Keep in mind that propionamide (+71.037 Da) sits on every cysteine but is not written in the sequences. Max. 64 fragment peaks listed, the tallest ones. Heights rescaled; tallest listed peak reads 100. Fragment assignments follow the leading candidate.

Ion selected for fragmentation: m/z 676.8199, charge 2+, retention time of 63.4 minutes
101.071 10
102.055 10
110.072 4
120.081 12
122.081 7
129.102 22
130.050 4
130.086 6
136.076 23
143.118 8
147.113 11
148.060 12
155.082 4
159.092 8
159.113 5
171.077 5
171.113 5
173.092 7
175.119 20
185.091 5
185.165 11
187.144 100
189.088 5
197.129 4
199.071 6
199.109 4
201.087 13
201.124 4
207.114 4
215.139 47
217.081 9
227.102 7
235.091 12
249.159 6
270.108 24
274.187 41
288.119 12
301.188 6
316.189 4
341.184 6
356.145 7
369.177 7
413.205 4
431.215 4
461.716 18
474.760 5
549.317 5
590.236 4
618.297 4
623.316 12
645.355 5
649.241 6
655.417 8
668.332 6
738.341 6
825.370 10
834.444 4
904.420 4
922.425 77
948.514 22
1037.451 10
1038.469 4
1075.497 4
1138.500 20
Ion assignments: y1 +R 175.12; y2 +V 274.19; y5 +SFD 623.32; y6 +D 738.34; y7 +S 825.37; y8 +P 922.43; y8 2+ 461.72; y9 +D 1037.45; y10 +T 1138.50; b2 +TL 215.14; b3 +T 316.19; b4 +D 431.22; y8-H2O 904.42; b2-H2O 197.13; b4-H2O 413.21; a2 187.14; int(PS) 185.09; int(TD-CO) 189.09; int(TD-H2O) 199.07; int(TD) 217.08; int(PSDSFD) 649.24; imm(F) 120.08
Interpretation: TLTDPSDSFDVR, near certain
Mods: none | Formula: C57H89N15O23 | Calculated mass: 1351.6256 Da | Precursor error: -0.2 ppm | Explained intensity: 55% | Protein: SMP-30/Gluconolactonase/LRE-like region domain-containing protein (PANT1444_LOCUS3799, A0A7S0E4N9) | Residues: 84-95 | Observed mass: 1351.625 Da

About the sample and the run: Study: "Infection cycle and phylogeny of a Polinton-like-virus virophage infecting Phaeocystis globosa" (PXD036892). Sample conditions: method: Q Exactive HF. The digestion used trypsin. Fragmentation used: HCD.